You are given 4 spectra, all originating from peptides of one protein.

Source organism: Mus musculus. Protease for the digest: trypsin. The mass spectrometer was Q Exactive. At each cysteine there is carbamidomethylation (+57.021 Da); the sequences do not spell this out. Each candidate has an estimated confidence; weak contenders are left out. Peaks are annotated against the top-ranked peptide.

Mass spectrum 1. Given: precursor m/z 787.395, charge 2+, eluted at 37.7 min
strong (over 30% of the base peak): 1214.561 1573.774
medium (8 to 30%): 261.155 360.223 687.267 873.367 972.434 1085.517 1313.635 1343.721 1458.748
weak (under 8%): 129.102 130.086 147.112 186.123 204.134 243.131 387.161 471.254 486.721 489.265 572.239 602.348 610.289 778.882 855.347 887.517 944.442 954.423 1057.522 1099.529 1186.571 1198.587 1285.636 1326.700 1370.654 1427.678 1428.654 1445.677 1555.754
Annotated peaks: y1-H2O at 129.10; y1-NH3 at 130.09; y1 at 147.11; y2-H2O at 186.12; y2 at 204.13; internal LE at 243.13; y3 at 261.16; y4 at 360.22; b3 at 387.16; y5-H2O at 471.25; b9^2 at 486.72; y5 at 489.27; b5 at 572.24; y6 at 602.35; b6 at 687.27; p-NH3^2 at 778.88; b8 at 873.37; y9 at 887.52; a9 at 944.44; b9-H2O at 954.42; b9 at 972.43; a10 at 1057.52; b10 at 1085.52; a11 at 1186.57; b11 at 1214.56; a12 at 1285.64; b12 at 1313.64; y13-NH3 at 1326.70; y13 at 1343.72; b13 at 1370.65; b14 at 1427.68; y14 at 1458.75; p at 1573.77
Suggested sequence: DDRGQDVSVLEVGGK
Posterior probability: 99%

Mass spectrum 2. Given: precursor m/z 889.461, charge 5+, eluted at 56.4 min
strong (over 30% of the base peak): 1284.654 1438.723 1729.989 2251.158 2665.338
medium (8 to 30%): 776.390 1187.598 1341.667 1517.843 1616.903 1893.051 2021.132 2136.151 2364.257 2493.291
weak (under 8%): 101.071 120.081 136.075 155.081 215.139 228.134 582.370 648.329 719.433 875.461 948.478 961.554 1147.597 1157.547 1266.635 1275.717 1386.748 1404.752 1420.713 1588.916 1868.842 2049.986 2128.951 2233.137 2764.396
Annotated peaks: Q immonium at 101.07; Y immonium at 136.08; internal PG at 155.08; internal VQ at 228.13; b5 at 582.37; y6 at 648.33; b6 at 719.43; y7 at 776.39; y8 at 875.46; b8 at 961.55; y11 at 1187.60; y12-H2O at 1266.64; b11 at 1275.72; y12 at 1284.65; y13 at 1341.67; b12-H2O at 1386.75; b12 at 1404.75; y14-H2O at 1420.71; y14 at 1438.72; b13 at 1517.84; a14 at 1588.92; b14 at 1616.90; b15 at 1729.99; b16 at 1893.05; b17 at 2021.13; b18 at 2136.15; b19-H2O at 2233.14; b19 at 2251.16; b20 at 2364.26; b21 at 2493.29; b23 at 2665.34; b24 at 2764.40
Suggested sequence: RLQAIHLEGEKEIVIYQDDLEGDVQIPGPPTNVQASEVSR
Posterior probability: 99%

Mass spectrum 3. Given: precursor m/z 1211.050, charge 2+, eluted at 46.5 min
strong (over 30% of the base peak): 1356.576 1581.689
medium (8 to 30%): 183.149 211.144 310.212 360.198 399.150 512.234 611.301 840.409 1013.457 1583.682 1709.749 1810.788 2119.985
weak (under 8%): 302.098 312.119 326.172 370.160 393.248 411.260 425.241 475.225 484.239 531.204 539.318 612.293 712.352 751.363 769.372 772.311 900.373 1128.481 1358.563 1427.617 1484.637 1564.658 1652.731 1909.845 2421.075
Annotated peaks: internal PL-CO at 183.15; internal PL at 211.14; b3 at 302.10; internal PLV at 310.21; internal DPL at 326.17; y3 at 360.20; b4 at 399.15; internal PLVT at 411.26; internal DPLV at 425.24; y4 at 475.23; a5 at 484.24; b5 at 512.23; internal PLVTGA at 539.32; b6 at 611.30; b7 at 712.35; b8-H2O at 751.36; b8 at 769.37; y6 at 772.31; b9 at 840.41; y7 at 900.37; y8 at 1013.46; y9 at 1128.48; y11 at 1356.58; y12 at 1427.62; y13 at 1484.64; y14-NH3 at 1564.66; y14 at 1581.69; y15 at 1652.73; y16 at 1709.75; y17 at 1810.79; y18 at 1909.85; y20 at 2119.99; p at 2421.08
Suggested sequence: DADPLVTGAPGAPMDLQCHDANR
Posterior probability: 99%

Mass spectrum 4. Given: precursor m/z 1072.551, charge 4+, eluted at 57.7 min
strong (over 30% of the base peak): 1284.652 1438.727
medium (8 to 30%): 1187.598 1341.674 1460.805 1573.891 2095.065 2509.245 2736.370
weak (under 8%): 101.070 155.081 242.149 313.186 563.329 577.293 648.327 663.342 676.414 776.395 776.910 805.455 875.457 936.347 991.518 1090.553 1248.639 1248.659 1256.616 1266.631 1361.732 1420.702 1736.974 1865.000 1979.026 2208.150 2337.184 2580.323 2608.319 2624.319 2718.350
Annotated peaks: Q immonium at 101.07; internal PG at 155.08; b2 at 242.15; b3 at 313.19; b5 at 563.33; y5 at 577.29; y6 at 648.33; b6 at 676.41; y7 at 776.40; b7 at 805.46; y8 at 875.46; b9 at 991.52; y10 at 1090.55; y11 at 1187.60; b11 at 1248.66; y12 at 1284.65; y13 at 1341.67; b12 at 1361.73; y14-H2O at 1420.70; y14 at 1438.73; b13 at 1460.81; b14 at 1573.89; b16 at 1865.00; b18 at 2095.07; b19 at 2208.15; b20 at 2337.18; b22 at 2509.25; a23 at 2580.32; b23 at 2608.32; b24-H2O at 2718.35; b24 at 2736.37
Suggested sequence: LQAIHLEGEKEIVIYQDDLEGDVQIPGPPTNVQASEVSR
Posterior probability: 99%

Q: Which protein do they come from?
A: Myomesin 2 (Myom2, Q14BI5).

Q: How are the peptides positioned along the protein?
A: DADPLVTGAPGAPMDLQCHDANR (374-396), RLQAIHLEGEKEIVIYQDDLEGDVQIPGPPTNVQASEVSR (485-524), LQAIHLEGEKEIVIYQDDLEGDVQIPGPPTNVQASEVSR (486-524), DDRGQDVSVLEVGGK (1204-1218).

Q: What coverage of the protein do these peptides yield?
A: Covered residues: 78/1463 (5%).